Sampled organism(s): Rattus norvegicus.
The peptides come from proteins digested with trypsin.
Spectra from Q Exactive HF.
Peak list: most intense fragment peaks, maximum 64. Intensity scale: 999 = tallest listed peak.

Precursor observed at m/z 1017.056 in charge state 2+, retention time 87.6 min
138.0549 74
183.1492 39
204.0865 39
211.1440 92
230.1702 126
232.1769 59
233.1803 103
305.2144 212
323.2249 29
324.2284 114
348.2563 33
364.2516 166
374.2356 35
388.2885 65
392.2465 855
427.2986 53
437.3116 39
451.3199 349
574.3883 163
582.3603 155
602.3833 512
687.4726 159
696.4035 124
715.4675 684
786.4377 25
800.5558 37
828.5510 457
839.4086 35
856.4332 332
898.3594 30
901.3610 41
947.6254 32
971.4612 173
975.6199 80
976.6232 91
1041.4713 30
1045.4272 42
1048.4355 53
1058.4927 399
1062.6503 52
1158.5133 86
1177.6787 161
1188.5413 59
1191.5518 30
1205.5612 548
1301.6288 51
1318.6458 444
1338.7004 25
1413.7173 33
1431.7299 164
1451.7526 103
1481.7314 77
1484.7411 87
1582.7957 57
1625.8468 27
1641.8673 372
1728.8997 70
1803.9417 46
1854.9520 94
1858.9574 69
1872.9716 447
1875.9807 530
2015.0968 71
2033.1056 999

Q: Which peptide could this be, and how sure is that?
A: [+304.2071]-SPLIIFSDC[+57.0215]NMK[+304.2071]
Confidence: 0.99
Next best: none in contention

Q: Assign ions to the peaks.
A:
183.1492  int PL-CO
211.1440  int PL
305.2144  whole tag
324.2284  int PLI
364.2516  a1
392.2465  b1
437.3116  int PLII
451.3199  y1
574.3883  a3
582.3603  y2
602.3833  b3
687.4726  a4
696.4035  y3
715.4675  b4
800.5558  a5
828.5510  b5
839.4086  y4-NH3
856.4332  y4
947.6254  a6
971.4612  y5
975.6199  b6
976.6232  b6 M+1
1041.4713  y6-NH3
1058.4927  y6
1062.6503  b7
1177.6787  b8
1188.5413  y7-NH3
1205.5612  y7
1301.6288  y8-NH3
1318.6458  y8
1413.7173  y9-H2O
1431.7299  y9
1451.7526  b10
1582.7957  b11
1641.8673  y11
2033.1056  precursor

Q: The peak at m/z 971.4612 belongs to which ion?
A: m/z 971.4612 is assigned as y5, that is, the last 5 residues (DCNMK), charge 1+.

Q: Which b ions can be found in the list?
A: b1, b3, b4, b5, b6, b7, b8, b10 and b11.

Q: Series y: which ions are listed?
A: y1, y2, y3, y4, y5, y6, y7, y8, y9 and y11.

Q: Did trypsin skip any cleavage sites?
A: No site was missed.